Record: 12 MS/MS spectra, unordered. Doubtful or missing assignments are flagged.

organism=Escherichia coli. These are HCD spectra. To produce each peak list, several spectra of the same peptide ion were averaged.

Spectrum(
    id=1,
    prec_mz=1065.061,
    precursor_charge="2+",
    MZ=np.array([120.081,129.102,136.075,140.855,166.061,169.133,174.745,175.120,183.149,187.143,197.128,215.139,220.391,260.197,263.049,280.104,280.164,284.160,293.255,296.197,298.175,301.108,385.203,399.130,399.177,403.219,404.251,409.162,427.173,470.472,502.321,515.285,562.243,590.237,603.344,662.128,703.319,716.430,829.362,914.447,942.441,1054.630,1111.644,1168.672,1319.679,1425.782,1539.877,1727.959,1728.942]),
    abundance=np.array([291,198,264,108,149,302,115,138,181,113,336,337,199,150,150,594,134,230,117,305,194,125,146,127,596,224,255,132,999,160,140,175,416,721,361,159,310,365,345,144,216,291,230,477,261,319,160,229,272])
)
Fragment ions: 260.20 y(2), 404.25 y(4), 603.34 y(6), 716.43 y(7), 1054.63 y(11), 1111.64 y(12), 1168.67 y(13), 1425.78 y(16), 399.18 b(4), 129.10 y(1)-H2O, 515.29 y(5)-NH3, 120.08 immonium F, 136.08 immonium Y
Match: HGGFY[+28.9902]LGSIGGPAAVLAQGSIK [0.90]
Theoretical neutral mass: 2128.1065 Da | Matched intensity: 31% | Protein: Fumarate hydratase class I, aerobic (fumA, P0AC33) | Order taken from the database: H1-F4, Y5-L6, G7-I9, P12-V15, A17-Q18, G19-S20, I21-K22

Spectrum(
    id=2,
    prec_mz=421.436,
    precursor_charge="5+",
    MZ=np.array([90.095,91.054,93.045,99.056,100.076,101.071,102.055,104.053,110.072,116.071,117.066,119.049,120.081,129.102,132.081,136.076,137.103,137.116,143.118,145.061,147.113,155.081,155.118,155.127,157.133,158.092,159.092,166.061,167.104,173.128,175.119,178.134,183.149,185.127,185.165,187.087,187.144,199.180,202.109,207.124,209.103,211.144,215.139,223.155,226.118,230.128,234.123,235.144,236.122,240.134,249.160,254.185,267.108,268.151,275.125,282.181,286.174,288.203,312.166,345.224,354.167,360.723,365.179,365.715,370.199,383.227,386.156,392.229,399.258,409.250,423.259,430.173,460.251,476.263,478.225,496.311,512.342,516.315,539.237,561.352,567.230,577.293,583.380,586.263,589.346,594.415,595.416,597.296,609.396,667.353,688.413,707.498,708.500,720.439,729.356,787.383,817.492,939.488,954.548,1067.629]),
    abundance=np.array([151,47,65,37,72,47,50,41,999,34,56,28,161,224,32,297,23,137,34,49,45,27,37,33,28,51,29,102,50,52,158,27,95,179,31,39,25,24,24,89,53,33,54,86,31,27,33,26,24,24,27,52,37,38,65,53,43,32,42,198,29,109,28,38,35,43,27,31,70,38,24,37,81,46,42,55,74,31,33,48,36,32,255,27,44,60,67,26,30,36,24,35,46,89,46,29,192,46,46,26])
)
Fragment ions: 185.13 y(1), 286.17 y(2), 399.26 y(3), 512.34 y(4), 583.38 y(5), 720.44 y(6), 360.72 y(6)++, 817.49 y(7), 409.25 y(7)++, 954.55 y(8), 1067.63 y(9), 240.13 b(3)-H2O, 173.13 a(2), 430.17 int. YEH, 567.23 int. YEHH, 102.06 immonium E, 110.07 immonium H, 136.08 immonium Y
Match: LSGVYEHHILHPHALLTR[+10.0083] [0.99]
Theoretical neutral mass: 2102.1413 Da | Matched intensity: 38% | Protein: Homoserine O-succinyltransferase (metAS, P07623) | Order taken from the database: L1-I9

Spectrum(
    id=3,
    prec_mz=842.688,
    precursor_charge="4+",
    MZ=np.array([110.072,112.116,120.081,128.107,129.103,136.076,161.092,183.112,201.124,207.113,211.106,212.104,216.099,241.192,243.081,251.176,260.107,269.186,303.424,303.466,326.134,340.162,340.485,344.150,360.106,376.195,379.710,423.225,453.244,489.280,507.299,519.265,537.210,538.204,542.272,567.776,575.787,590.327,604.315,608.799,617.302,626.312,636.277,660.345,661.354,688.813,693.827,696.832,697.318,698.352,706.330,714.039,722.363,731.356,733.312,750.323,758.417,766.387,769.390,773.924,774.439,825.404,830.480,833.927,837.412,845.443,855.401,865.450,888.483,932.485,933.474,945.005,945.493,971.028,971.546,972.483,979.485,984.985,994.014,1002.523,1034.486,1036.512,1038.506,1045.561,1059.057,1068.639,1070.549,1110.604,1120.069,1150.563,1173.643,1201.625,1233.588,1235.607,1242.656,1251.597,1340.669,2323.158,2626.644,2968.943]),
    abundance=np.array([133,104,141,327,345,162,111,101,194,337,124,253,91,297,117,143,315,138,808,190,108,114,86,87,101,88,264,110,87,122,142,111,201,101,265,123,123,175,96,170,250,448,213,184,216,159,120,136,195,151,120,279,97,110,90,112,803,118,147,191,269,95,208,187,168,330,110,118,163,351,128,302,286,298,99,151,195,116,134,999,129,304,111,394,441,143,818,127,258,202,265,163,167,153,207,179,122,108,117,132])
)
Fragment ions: 376.20 y(3), 489.28 y(4), 590.33 y(5), 661.35 y(6), 758.42 y(7), 379.71 y(7)++, 845.44 y(8), 423.23 y(8)++, 932.49 y(9), 1045.56 y(10), 1173.64 y(11), 773.92 y(14)++, 830.48 y(15)++, 945.01 y(17)++, 1002.52 y(18)++, 1059.06 y(19)++, 507.30 b(4), 865.45 b(7), 979.49 b(8), 1036.51 b(9), 1150.56 b(10), 575.79 b(10)++, 1251.60 b(11), 626.31 b(11)++, 984.99 b(17)++, 2323.16 b(20), 994.01 y(18)-NH3++, 1233.59 b(11)-H2O, 617.30 b(11)-H2O++, 731.36 b(13)-H2O++, 110.07 immonium H, 120.08 immonium F, 774.44 y(14)++ 13C, 933.47 y(9) 13C, 945.49 y(17)++ 13C
Match: IITH[+42.0106]PNFNGNTLDNDIM[+15.9949]LIKLSSPATLNSR [0.99]
Theoretical neutral mass: 3366.7242 Da | Matched intensity: 43% | Order taken from the database: I1-H4, P5-F7, N14-D15, N28-R30

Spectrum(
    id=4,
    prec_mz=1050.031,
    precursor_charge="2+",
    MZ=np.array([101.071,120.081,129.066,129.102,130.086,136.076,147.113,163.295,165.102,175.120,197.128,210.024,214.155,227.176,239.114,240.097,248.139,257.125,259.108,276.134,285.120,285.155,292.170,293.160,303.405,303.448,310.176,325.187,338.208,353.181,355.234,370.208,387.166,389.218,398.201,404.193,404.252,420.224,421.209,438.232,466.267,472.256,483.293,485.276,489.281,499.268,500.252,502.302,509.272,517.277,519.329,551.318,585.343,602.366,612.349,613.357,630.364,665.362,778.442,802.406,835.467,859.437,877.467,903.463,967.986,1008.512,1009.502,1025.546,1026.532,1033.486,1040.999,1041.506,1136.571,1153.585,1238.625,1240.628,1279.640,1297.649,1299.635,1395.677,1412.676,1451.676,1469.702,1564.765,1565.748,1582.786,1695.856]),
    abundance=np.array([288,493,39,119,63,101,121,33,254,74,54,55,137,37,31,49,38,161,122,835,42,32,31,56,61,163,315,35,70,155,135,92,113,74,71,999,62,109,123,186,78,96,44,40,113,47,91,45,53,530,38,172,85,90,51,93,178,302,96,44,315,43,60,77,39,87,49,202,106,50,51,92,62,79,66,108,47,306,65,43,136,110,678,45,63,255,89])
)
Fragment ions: 147.11 y(1), 310.18 y(2), 438.23 y(3), 551.32 y(4), 665.36 y(5), 778.44 y(6), 835.47 y(7), 1025.55 y(8), 1153.59 y(9), 1240.63 y(10), 1297.65 y(11), 1412.68 y(12), 1469.70 y(13), 1582.79 y(14), 1695.86 y(15), 276.13 b(2), 404.19 b(3), 517.28 b(4), 630.36 b(5), 802.41 b(7), 859.44 b(8), 129.10 y(1)-H2O, 130.09 y(1)-NH3, 292.17 y(2)-H2O, 420.22 y(3)-H2O, 421.21 y(3)-NH3, 1008.51 y(8)-NH3, 1136.57 y(9)-NH3, 1279.64 y(11)-H2O, 1395.68 y(12)-NH3, 1451.68 y(13)-H2O, 1564.77 y(14)-H2O, 1565.75 y(14)-NH3, 903.46 y(16)-H2O++, 967.99 y(17)-NH3++, 259.11 b(2)-NH3, 387.17 b(3)-NH3, 499.27 b(4)-H2O, 500.25 b(4)-NH3, 612.35 b(5)-H2O, 248.14 a(2), 489.28 a(4), 602.37 a(5), 1041.51 parent-NH3++, 227.18 int. LL, 257.13 int. QQ, 285.16 int. GLN, 355.23 int. QLL, 370.21 int. QQL, 483.29 int. QQLL, 101.07 immonium Q, 120.08 immonium F, 136.08 immonium Y, 1009.50 y(8)-NH3 13C
Match: FQQLLGDGSQW[+3.9949]GLNLQYK [0.99]
Theoretical neutral mass: 2098.0484 Da | Matched intensity: 79% | Protein: Glucose-1-phosphate thymidylyltransferase 1 (rfbA, P37744) | Order taken from the database: F1-Q2

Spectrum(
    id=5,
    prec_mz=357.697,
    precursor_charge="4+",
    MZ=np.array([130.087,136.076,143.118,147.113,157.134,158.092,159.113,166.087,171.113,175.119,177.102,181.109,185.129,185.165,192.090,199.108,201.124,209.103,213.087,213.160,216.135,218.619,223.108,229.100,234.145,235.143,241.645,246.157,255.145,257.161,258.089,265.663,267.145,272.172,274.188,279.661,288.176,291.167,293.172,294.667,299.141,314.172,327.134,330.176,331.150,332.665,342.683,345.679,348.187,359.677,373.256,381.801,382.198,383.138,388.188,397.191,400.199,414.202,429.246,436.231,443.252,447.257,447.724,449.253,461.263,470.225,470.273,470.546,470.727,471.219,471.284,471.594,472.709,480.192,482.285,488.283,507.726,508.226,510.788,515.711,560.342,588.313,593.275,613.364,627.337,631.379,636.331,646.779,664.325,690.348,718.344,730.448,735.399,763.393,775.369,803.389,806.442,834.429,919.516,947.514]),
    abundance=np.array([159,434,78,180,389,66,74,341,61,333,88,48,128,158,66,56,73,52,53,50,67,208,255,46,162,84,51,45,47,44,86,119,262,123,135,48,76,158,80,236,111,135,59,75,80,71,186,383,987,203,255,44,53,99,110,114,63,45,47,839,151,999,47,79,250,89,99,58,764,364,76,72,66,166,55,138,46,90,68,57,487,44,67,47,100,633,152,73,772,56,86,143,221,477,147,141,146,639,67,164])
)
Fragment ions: 147.11 y(1), 234.15 y(2), 291.17 y(3), 348.19 y(4), 447.26 y(5), 560.34 y(6), 631.38 y(7), 730.45 y(8), 130.09 y(1)-NH3, 216.14 y(2)-H2O, 330.18 y(4)-H2O, 166.09 y(4)-NH3++, 429.25 y(5)-H2O, 613.36 y(7)-H2O, 436.23 b(4)-H2O, 218.62 b(4)-H2O++, 267.15 b(5)-H2O++, 199.11 a(2)
Match: EPARPM[+15.9949]VAIVGGSK [0.98]
Theoretical neutral mass: 1426.7602 Da | Matched intensity: 33% | Protein: Phosphoglycerate kinase (pgk, P0A799) | Order taken from the database: E1-M6

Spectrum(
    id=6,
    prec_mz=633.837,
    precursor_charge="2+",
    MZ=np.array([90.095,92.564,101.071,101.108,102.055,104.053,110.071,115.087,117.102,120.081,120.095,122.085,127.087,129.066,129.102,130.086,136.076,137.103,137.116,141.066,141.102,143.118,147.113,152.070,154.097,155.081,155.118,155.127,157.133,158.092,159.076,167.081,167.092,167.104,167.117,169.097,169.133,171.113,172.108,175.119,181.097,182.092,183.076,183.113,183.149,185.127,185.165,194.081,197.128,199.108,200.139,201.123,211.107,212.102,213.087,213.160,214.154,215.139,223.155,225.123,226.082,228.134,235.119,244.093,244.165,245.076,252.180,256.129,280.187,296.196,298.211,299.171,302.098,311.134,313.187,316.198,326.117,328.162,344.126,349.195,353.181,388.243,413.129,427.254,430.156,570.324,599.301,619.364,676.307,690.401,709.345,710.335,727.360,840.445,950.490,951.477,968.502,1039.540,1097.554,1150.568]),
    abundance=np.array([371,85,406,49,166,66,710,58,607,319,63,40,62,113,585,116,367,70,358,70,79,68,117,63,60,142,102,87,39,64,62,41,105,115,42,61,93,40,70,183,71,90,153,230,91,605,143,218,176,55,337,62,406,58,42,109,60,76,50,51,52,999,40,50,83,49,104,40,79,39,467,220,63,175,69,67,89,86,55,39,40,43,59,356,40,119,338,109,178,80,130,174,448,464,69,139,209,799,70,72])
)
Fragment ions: 185.13 y(1), 298.21 y(2), 427.25 y(3), 599.30 y(5), 727.36 y(6), 968.50 y(8), 1039.54 y(9), 228.13 b(2), 299.17 b(3), 167.12 y(1)-H2O, 709.35 y(6)-H2O, 710.34 y(6)-NH3, 950.49 y(8)-H2O, 1150.57 y(10)-NH3, 211.11 b(2)-NH3, 200.14 a(2), 302.10 int. GDE, 313.19 int. AQI, 328.16 int. QAQ, 430.16 int. QGDE, 101.07 immonium Q, 102.06 immonium E
Match: VQAQIQGDEIR[+10.0083] [0.99]
Theoretical neutral mass: 1265.6603 Da | Matched intensity: 40% | Protein: Nucleotide-binding protein YajQ (yajQ, P0A8E7) | Order taken from the database: V1-Q2, Q4-I5, G7-D8

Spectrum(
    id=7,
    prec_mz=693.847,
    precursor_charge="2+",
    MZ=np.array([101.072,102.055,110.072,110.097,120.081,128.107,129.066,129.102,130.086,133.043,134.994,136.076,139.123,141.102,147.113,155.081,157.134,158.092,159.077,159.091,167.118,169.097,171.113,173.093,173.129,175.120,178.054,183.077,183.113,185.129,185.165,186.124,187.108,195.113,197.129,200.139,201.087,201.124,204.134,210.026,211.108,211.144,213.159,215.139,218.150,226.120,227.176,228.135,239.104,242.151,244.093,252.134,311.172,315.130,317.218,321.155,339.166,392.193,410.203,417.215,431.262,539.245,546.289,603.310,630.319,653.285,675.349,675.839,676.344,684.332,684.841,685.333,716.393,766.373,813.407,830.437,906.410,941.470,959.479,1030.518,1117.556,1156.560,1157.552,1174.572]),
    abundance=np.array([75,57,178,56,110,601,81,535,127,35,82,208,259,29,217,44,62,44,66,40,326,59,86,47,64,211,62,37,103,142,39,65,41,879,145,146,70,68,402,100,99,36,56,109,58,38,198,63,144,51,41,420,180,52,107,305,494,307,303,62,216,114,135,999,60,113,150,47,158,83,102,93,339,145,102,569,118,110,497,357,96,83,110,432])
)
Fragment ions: 147.11 y(1), 204.13 y(2), 317.22 y(3), 431.26 y(4), 546.29 y(5), 603.31 y(6), 716.39 y(7), 830.44 y(8), 959.48 y(9), 1030.52 y(10), 1117.56 y(11), 1174.57 y(12), 129.10 y(1)-H2O, 130.09 y(1)-NH3, 186.12 y(2)-H2O, 187.11 y(2)-NH3, 813.41 y(8)-NH3, 941.47 y(9)-H2O, 1156.56 y(12)-H2O, 1157.55 y(12)-NH3, 195.11 b(2)-H2O, 252.13 b(3)-H2O, 339.17 b(4)-H2O, 410.20 b(5)-H2O, 539.25 b(6)-H2O, 653.29 b(7)-H2O, 766.37 b(8)-H2O, 128.11 a(1), 185.13 a(2), 242.15 a(3), 684.84 parent-H2O++, 685.33 parent-NH3++, 159.08 int. SA, 171.11 int. IG, 173.09 int. AE-CO, 183.08 int. AE-H2O, 200.14 int. NI-CO, 201.09 int. AE, 228.14 int. NI, 244.09 int. EN, 315.13 int. AEN, 102.06 immonium E
Match: [+42.0106]-LGGSAENIGDNLGK [0.99]
Theoretical neutral mass: 1385.6787 Da | Matched intensity: 67% | Order taken from the database: L1-G2

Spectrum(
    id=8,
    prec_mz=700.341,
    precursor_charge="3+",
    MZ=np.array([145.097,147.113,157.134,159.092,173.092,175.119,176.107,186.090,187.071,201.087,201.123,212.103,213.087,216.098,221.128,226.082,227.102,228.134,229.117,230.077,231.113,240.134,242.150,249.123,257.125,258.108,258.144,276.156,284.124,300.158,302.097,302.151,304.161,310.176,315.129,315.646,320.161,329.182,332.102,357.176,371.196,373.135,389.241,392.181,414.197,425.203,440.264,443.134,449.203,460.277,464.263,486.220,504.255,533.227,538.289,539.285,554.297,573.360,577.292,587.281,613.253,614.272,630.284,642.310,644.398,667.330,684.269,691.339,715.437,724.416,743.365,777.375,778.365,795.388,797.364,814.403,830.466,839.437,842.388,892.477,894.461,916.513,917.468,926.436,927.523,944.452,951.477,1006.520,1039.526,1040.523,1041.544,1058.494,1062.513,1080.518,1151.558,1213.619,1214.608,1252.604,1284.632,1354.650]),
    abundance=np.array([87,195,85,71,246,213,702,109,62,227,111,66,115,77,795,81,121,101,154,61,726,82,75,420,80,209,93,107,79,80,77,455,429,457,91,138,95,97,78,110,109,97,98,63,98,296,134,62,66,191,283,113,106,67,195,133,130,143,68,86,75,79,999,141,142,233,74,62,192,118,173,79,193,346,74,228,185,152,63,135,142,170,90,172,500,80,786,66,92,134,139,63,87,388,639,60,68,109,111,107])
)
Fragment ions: 147.11 y(1), 276.16 y(2), 389.24 y(3), 460.28 y(4), 573.36 y(5), 644.40 y(6), 715.44 y(7), 830.47 y(8), 927.52 y(9), 464.26 y(9)++, 1041.54 y(10), 1213.62 y(12), 1284.63 y(13), 257.13 b(3), 258.14 y(2)-H2O, 684.27 b(7)-H2O, 797.36 b(8)-H2O, 1214.61 y(12) 13C
Match: GAQN[+0.9840]GC[+57.0215]IIAGDNPDAALALEK [0.75] or GAQ[+0.9840]NGC[+57.0215]IIAGDNPDAALALEK [0.20]
These differ only in where the modification sits.
Protein: Carbamoyl phosphate synthase small chain (carA, P0A6F1)

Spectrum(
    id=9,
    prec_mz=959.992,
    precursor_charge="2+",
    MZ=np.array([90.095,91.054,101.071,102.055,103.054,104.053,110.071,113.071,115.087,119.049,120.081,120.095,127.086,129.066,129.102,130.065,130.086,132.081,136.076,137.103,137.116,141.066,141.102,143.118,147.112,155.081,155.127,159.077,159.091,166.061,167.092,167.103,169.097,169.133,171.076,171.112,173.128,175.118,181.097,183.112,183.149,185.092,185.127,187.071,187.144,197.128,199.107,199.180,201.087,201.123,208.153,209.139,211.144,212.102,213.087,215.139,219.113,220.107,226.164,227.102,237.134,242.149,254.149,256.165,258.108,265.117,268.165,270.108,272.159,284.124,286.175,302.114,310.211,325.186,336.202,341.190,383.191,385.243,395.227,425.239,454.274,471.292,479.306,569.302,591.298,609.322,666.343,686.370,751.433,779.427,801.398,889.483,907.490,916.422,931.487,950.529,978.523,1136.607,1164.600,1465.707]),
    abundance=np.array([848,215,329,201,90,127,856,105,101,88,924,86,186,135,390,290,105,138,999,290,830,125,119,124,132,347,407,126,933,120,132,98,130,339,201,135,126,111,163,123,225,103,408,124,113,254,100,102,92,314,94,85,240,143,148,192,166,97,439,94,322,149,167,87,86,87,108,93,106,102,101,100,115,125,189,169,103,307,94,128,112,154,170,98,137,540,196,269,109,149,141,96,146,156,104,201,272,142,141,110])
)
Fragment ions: 155.13 y(1), 226.16 y(2), 341.19 y(3), 454.27 y(4), 569.30 y(5), 395.23 b(3), 609.32 b(5), 666.34 b(6), 779.43 b(7), 907.49 b(8), 978.52 b(9), 1164.60 b(10), 1465.71 b(12), 137.12 y(1)-H2O, 208.15 y(2)-H2O, 209.14 y(2)-NH3, 889.48 b(8)-H2O, 751.43 a(7), 950.53 a(9), 1136.61 a(10), 101.07 immonium Q, 102.06 immonium E, 159.09 immonium W
Match: R[+10.0083]VEVDGIQAWWDLDAK[+8.0142] [0.99]
Theoretical neutral mass: 1917.9704 Da | Matched intensity: 28% | Protein: Isoleucine--tRNA ligase (ileS, P00956) | Order taken from the database: R1-E3, V4-D5

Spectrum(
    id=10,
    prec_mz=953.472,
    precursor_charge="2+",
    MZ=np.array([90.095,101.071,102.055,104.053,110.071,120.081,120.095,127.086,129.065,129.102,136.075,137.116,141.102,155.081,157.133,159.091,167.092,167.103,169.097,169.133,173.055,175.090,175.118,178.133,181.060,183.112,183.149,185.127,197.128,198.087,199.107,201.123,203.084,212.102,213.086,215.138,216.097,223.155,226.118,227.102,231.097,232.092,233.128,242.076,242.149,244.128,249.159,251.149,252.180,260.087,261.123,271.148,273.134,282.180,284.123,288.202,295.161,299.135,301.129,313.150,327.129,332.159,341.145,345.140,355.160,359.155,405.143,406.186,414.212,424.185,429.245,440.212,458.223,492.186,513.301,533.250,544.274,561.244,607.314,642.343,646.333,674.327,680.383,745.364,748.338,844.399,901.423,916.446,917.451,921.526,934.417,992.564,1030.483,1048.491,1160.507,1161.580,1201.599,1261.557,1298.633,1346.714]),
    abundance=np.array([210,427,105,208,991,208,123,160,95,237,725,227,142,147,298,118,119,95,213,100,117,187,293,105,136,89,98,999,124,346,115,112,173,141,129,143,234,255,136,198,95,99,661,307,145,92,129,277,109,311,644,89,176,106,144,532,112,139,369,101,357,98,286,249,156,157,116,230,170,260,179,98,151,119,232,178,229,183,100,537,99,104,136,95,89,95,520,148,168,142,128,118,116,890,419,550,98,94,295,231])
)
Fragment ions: 513.30 y(4), 642.34 y(5), 844.40 y(7), 901.42 y(8), 1048.49 y(9), 1161.58 y(10), 1298.63 y(11), 185.13 b(2), 282.18 b(3), 745.36 b(6), 1030.48 y(9)-H2O, 157.13 a(2), 242.08 int. GSD-H2O, 260.09 int. GSD, 332.16 int. APY, 414.21 int. YHL, 424.19 int. PYY, 458.22 int. ELSQ, 561.24 int. PYYH, 674.33 int. PYYHL, 101.07 immonium Q, 102.06 immonium E, 110.07 immonium H, 120.08 immonium F, 136.08 immonium Y
Match: IAPYYHLFGSDELSQR[+10.0083] [0.99]
Theoretical neutral mass: 1904.9296 Da | Matched intensity: 39% | Protein: NADH-quinone oxidoreductase subunit G (nuoG, P33602) | Order taken from the database: I1-A2, S10-D11, L13-R16

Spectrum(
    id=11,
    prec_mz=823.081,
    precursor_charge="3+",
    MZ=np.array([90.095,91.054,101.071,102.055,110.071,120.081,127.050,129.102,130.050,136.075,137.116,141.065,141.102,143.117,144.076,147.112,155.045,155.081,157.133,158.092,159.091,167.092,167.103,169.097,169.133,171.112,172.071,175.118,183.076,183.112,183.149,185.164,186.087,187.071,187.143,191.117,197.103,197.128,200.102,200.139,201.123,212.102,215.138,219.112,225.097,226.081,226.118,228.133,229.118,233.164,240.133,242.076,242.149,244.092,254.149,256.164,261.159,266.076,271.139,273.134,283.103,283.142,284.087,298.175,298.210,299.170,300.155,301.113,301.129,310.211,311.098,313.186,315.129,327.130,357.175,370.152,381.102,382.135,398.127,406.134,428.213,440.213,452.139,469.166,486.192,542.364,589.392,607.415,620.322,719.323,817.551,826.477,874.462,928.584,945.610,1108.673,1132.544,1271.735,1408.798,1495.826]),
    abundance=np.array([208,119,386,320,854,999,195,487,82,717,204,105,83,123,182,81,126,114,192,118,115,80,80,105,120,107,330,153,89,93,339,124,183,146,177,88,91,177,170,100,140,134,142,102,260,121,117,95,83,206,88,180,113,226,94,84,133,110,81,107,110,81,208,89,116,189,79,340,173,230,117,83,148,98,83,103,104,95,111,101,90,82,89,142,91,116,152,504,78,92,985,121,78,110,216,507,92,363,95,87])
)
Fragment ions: 175.12 y(1), 172.07 b(2), 301.11 b(3), 486.19 b(5), 158.09 y(1)-NH3, 155.05 b(2)-NH3, 283.10 b(3)-H2O, 284.09 b(3)-NH3, 398.13 b(4)-NH3, 469.17 b(5)-NH3, 144.08 a(2), 256.16 int. ALA, 299.17 int. NAL, 310.21 int. PLV, 315.13 int. ENA, 428.21 int. ENAL, 102.06 immonium E, 110.07 immonium H, 120.08 immonium F, 136.08 immonium Y
Match: NGENALAF[+0.9840]YSHYYQ[+0.9840]PLPLVLR [0.40] or NGENALAF[+0.9840]YSHYYQPLPLVLR[+0.9840] [0.20]
These differ only in where the modification sits.

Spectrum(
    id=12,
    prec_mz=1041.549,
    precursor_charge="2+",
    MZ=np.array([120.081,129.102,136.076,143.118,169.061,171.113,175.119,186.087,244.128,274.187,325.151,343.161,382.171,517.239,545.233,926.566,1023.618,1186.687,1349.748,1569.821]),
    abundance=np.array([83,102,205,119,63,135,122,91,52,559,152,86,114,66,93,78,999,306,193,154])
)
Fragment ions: 175.12 y(1), 274.19 y(2), 926.57 y(8), 1023.62 y(9), 1186.69 y(10), 1349.75 y(11), 1569.82 y(13), 171.11 b(2), 343.16 b(4), 325.15 b(4)-H2O, 143.12 a(2), 136.08 immonium Y
Match: AVDGK[+42.0106]GYYYPPTLLLDVR [0.95]
Theoretical neutral mass: 2081.0833 Da | Matched intensity: 82% | Order taken from the database: A1-V2, D3-G4, G6-Y7, P11-D16